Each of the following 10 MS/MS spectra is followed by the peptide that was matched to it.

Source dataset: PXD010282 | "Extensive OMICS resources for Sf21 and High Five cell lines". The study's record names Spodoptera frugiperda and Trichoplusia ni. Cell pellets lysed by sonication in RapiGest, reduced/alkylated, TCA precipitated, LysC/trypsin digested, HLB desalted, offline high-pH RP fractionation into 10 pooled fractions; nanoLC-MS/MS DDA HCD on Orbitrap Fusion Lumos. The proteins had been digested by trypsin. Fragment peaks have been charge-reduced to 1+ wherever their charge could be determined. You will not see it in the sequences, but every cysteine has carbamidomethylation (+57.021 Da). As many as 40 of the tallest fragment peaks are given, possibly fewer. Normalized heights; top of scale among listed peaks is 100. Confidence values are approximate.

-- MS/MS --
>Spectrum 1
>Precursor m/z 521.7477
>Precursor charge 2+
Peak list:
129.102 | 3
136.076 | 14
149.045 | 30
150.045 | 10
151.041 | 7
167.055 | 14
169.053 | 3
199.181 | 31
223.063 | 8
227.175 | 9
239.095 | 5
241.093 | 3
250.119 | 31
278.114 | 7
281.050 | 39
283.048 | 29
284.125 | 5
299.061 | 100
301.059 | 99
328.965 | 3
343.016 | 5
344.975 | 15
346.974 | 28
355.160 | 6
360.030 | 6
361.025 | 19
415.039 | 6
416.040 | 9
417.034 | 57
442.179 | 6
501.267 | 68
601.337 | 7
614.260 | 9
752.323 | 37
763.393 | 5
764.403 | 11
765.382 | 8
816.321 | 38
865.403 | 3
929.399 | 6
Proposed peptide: LLSDYEM(ox)R, 0.90
Modified residues: oxidation on M7
Theoretical neutral mass: 1041.4801 Da
Bonds covered: 3 of 7
Protein's organism: Trichoplusia ni
Neutral mass: 1041.481 Da
Ion assignments: 136.076 [immonium Y], 199.181 [a2], 227.175 [b2], 614.260 [y4], 752.323 [y6-CH4SO], 816.321 [y6], 865.403 [y7-CH4SO], 929.399 [y7]

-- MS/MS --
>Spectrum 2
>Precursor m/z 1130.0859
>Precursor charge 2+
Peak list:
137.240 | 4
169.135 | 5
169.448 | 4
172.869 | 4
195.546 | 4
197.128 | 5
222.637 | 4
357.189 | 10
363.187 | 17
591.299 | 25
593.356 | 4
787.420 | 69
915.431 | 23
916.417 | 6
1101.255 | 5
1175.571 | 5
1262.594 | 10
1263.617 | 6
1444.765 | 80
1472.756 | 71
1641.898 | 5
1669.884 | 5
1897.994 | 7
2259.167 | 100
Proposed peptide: AERPQAFDLFSPIPVLDSEK, 0.90
Modified residues: none
Theoretical neutral mass: 2258.1583 Da
Bonds covered: 5 of 19
Protein's organism: Trichoplusia ni
Neutral mass: 2258.157 Da
Ion assignments: 169.135 [internal PV-CO], 197.128 [internal PV], 357.189 [b3], 363.187 [y3], 591.299 [y5], 787.420 [y7], 915.431 [b8], 1444.765 [a13], 1472.756 [b13], 2259.167 [precursor]

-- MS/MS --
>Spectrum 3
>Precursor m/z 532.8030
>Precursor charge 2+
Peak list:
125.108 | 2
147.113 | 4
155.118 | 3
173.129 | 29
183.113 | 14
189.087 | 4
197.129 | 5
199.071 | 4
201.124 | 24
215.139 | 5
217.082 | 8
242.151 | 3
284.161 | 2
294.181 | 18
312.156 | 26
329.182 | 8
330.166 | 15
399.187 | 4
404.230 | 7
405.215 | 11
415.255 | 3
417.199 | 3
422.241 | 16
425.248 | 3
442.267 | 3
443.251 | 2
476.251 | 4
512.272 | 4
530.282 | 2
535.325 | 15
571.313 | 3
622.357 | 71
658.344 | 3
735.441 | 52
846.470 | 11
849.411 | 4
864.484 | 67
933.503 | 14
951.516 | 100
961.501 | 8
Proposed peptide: LSEISLQFK, 0.99
Modified residues: none
Theoretical neutral mass: 1063.5914 Da
Bonds covered: 8 of 8
Protein's organism: Trichoplusia ni
Neutral mass: 1063.591 Da
Ion assignments: 147.113 [y1], 173.129 [a2], 183.113 [b2-H2O], 189.087 [internal SE-CO], 199.071 [internal SE-H2O], 201.124 [b2], 217.082 [internal SE], 242.151 [internal LQ], 294.181 [y2], 312.156 [b3-H2O], 329.182 [internal SLQ], 330.166 [b3], 404.230 [y3-H2O], 405.215 [y3-NH3], 415.255 [a4], 417.199 [internal SEIS], 422.241 [y3], 442.267 [internal ISLQ], 443.251 [b4], 476.251 [internal SLQF], 512.272 [b5-H2O], 530.282 [b5], 535.325 [y4], 622.357 [y5], 735.441 [y6], 846.470 [y7-H2O], 864.484 [y7], 933.503 [y8-H2O], 951.516 [y8]

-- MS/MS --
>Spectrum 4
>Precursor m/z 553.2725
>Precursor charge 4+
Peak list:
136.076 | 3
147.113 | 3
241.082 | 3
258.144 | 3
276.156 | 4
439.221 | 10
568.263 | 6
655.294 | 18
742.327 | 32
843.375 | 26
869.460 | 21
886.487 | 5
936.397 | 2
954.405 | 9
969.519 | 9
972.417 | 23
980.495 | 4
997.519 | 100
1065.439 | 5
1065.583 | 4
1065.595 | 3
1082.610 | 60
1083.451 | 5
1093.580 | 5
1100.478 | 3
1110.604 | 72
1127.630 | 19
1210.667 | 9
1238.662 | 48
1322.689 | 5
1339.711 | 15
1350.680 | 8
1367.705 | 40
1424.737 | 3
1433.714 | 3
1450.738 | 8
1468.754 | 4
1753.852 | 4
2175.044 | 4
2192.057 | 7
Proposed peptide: RAEQIRDQIQETSSEYEK, 0.99
Modified residues: none
Theoretical neutral mass: 2209.0611 Da
Bonds covered: 11 of 17
Neutral mass: 2209.061 Da
Ion assignments: 136.076 [immonium Y], 147.113 [y1], 258.144 [y2-H2O], 276.156 [y2], 439.221 [y3], 568.263 [y4], 655.294 [y5], 742.327 [y6], 843.375 [y7], 869.460 [b7], 954.405 [y8-H2O], 969.519 [a8], 972.417 [y8], 980.495 [b8-NH3], 997.519 [b8], 1082.610 [a9], 1083.451 [y9-NH3], 1093.580 [b9-NH3], 1100.478 [y9], 1110.604 [b9], 1210.667 [a10], 1238.662 [b10], 1339.711 [a11], 1350.680 [b11-NH3], 1367.705 [b11], 1450.738 [b12-H2O], 1468.754 [b12], 1753.852 [b15-H2O]

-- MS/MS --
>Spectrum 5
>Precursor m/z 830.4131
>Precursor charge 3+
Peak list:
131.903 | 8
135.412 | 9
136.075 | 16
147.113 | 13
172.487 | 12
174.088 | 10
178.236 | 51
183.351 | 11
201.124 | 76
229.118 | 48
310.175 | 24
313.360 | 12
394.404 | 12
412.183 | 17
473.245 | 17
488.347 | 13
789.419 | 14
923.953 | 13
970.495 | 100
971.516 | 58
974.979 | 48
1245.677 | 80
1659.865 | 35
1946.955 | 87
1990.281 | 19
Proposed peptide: VENSITADGEEVFKPTLWYYK, 0.90
Modified residues: none
Theoretical neutral mass: 2488.2162 Da
Bonds covered: 8 of 20
Protein's organism: Trichoplusia ni
Neutral mass: 2488.217 Da
Ion assignments: 136.075 [immonium Y], 147.113 [y1], 201.124 [a2], 229.118 [b2], 310.175 [y2], 412.183 [b4-H2O], 473.245 [y3], 970.495 [y7], 1245.677 [y9], 1659.865 [y13], 1946.955 [y16]

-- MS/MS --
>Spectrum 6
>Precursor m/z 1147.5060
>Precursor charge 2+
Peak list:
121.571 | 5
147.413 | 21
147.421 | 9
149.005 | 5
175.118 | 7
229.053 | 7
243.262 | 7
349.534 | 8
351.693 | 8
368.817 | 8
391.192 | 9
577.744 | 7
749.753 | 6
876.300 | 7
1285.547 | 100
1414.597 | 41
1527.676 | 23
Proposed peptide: GVFSTQM(ox)IEPYQNNYDSER, 0.90
Modified residues: oxidation on M7
Theoretical neutral mass: 2292.9957 Da
Bonds covered: 5 of 18
Protein's organism: Trichoplusia ni
Neutral mass: 2292.997 Da
Ion assignments: 175.118 [y1], 391.192 [b4], 1285.547 [y10], 1414.597 [y11], 1527.676 [y12]

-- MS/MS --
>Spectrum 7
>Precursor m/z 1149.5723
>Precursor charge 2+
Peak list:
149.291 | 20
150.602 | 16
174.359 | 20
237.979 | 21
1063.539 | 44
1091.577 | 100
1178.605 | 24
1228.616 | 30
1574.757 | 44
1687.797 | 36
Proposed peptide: ATPIEVLCEGHPEELATYLR, 0.90
Modified residues: only the fixed ones
Theoretical neutral mass: 2297.1362 Da
Bonds covered: 5 of 19
Neutral mass: 2297.130 Da
Ion assignments: 1063.539 [y18++], 1091.577 [y9], 1228.616 [y10], 1574.757 [y13], 1687.797 [y14]

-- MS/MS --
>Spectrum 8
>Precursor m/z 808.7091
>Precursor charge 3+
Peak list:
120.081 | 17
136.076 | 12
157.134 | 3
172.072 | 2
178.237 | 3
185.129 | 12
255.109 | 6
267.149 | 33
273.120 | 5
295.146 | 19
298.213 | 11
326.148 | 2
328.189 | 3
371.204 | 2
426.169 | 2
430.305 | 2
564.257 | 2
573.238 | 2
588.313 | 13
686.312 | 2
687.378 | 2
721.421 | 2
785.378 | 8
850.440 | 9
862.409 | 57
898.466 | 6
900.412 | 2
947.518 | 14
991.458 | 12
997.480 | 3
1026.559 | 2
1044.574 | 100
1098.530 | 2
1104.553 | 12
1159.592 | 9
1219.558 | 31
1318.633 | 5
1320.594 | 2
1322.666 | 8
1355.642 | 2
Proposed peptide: GNTAYDTALYNAATM(ox)YVAQQNK, 0.90
Modified residues: oxidation on M15
Theoretical neutral mass: 2423.1063 Da
Bonds covered: 7 of 21
Neutral mass: 2423.105 Da
Ion assignments: 136.076 [immonium Y], 172.072 [b2], 255.109 [b3-H2O], 273.120 [b3], 326.148 [b4-H2O], 371.204 [y3-H2O], 588.313 [y5], 687.378 [y6], 850.440 [y7], 997.480 [y8], 1098.530 [y9]

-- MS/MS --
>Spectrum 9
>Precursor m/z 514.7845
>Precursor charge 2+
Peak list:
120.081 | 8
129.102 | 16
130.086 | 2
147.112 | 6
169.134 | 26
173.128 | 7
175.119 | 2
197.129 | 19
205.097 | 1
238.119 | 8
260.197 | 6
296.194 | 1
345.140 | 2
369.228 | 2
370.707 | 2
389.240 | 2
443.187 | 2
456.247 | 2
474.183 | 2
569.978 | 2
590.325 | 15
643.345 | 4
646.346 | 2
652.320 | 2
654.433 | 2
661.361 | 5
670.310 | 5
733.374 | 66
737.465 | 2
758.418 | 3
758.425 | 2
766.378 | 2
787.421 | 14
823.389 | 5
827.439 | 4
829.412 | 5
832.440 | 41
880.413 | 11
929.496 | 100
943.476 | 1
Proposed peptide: VPVSEQELK, 0.99
Modified residues: none
Theoretical neutral mass: 1027.5550 Da
Bonds covered: 7 of 8
Protein's organism: Trichoplusia ni
Neutral mass: 1027.554 Da
Ion assignments: 129.102 [y1-H2O], 130.086 [y1-NH3], 147.112 [y1], 169.134 [a2], 197.129 [b2], 260.197 [y2], 296.194 [b3], 345.140 [internal SEQ], 389.240 [y3], 456.247 [y8-H2O++], 474.183 [internal SEQE], 646.346 [y5], 733.374 [y6], 832.440 [y7], 929.496 [y8]

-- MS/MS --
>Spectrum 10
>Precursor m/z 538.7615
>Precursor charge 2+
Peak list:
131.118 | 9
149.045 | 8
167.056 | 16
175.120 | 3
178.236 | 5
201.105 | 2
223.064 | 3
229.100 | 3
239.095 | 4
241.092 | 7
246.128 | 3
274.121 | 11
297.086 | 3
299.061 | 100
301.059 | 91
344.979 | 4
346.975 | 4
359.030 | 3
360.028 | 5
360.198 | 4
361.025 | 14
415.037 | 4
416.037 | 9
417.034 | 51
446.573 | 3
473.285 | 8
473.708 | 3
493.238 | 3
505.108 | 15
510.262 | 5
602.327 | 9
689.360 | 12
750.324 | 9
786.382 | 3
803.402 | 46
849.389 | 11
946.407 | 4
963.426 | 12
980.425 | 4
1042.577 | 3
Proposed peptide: LCNSEIQGR, 0.99
Modified residues: only the fixed ones
Theoretical neutral mass: 1075.5080 Da
Bonds covered: 7 of 8
Protein's organism: Trichoplusia ni
Neutral mass: 1075.508 Da
Ion assignments: 175.120 [y1], 246.128 [a2], 274.121 [b2], 360.198 [y3], 473.285 [y4], 473.708 [y8-NH3++], 602.327 [y5], 689.360 [y6], 786.382 [y7-NH3], 803.402 [y7], 946.407 [y8-NH3], 963.426 [y8]